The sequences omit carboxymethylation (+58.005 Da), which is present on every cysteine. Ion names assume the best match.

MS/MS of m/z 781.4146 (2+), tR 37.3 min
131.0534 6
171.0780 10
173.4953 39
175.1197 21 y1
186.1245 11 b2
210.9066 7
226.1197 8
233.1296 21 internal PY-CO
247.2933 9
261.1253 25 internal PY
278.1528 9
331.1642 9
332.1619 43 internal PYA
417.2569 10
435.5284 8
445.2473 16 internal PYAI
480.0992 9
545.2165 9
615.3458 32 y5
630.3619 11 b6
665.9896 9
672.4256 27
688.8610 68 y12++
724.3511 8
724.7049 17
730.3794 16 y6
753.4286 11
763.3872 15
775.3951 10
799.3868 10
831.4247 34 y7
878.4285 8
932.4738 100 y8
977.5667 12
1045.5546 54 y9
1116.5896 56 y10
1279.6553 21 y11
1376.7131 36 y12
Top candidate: GKPYAITTDTPELR, probability 0.99
PTMs: none | Error: -0.1 ppm | Bond coverage: 9 of 13 | Precursor neutral mass: 1560.815 Da | Order not fixed by the main ion series: G1-K2, T10-L13

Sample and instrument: The sample material stems from Sus scrofa. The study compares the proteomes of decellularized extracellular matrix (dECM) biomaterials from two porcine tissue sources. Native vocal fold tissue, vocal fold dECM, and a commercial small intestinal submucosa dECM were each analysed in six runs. The digesting enzyme was trypsin. The measurements were made on Orbitrap Fusion.